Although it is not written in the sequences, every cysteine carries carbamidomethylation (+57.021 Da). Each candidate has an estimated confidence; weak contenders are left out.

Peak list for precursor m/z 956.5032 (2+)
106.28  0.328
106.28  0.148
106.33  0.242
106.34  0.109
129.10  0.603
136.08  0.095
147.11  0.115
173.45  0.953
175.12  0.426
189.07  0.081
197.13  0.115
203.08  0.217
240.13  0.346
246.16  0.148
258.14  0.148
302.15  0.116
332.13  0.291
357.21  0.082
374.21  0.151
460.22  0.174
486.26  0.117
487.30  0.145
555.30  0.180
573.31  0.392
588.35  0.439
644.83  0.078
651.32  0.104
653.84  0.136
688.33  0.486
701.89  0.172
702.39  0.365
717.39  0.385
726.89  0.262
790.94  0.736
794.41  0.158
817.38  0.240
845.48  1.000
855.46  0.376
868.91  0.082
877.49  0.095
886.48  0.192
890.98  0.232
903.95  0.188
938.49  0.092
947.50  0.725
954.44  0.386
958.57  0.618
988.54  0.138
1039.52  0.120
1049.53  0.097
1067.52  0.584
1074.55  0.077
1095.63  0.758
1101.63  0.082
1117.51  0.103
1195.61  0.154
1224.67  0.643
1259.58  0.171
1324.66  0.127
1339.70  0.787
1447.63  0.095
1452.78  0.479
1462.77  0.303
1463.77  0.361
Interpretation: MAEKLDEHIKETLQAR, 99%
Mods: none
Theoretical neutral mass: 1910.9884 Da
Matched intensity: 67%
From protein: ATP-dependent zinc metalloprotease FtsH (ftsH, A0AA86DYV8)
Precursor neutral mass: 1910.992 Da
Residues whose order the peaks leave open: none
Peak annotations:
y1 175.12
b2 203.08
internal EK-18 240.13
y2 246.16
internal EK 258.14
b3 332.13
internal KLD 357.21
y3 374.21
b4 460.22
internal EKLD 486.26
y4 487.30
b5-18 555.30
b5 573.31
y5 588.35
b6 688.33
y6 717.39
y12^2+ 726.89
y13^2+ 790.94
b7 817.38
y7 845.48
y14^2+ 855.46
y15^2+ 890.98
p-18^2+ 947.50
b8 954.44
y8 958.57
a9 1039.52
b9 1067.52
y9 1095.63
b10 1195.61
y10 1224.67
b11 1324.66
y11 1339.70
y12 1452.78

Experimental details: Species listed for the study: Sulfurospirillum multivorans and Sulfurospirillum cavolei NBRC 109482. Cells lysed by bead mill; crude extract run briefly into SDS gel, band excised, reduced, alkylated, trypsin digested, ZipTip desalted; nano-LC C18 90 min gradient, Orbitrap Fusion DDA with HCD. Conditions of this sample: material: cells; extract: crude extract, short SDS gel cleanup. Digested with trypsin. For these measurements the instrument was Orbitrap Fusion and fragmentation was done by HCD.